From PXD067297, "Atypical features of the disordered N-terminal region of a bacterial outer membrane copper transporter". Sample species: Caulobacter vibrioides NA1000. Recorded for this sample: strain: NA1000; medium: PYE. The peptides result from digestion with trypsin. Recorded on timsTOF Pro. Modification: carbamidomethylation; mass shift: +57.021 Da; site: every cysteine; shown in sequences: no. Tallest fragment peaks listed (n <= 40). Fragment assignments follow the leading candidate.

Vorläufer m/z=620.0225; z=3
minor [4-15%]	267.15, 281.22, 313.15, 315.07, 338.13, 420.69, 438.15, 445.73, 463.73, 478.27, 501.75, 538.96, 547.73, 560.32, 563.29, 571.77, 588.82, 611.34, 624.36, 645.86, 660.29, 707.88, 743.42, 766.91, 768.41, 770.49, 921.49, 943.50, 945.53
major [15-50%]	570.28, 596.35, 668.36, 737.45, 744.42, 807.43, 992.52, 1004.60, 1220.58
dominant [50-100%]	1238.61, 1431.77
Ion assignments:
* 313.15 = internal-TPN
* 560.32 = y11 2+
* 624.36 = y6
* 707.88 = y14-NH3 2+
* 737.45 = y7
* 766.91 = y15 2+
* 1004.60 = y10
* 1431.77 = y14
Shortlist:
* LIVTPNTDPAVIAHAVAR (90%)
Mass error: -0.8 ppm; Share of listed intensity explained: 27%; Precursor neutral mass: 1857.046 Da; Residues whose order the peaks leave open: L1-V3, P5-T7, P9-V11, A13-R18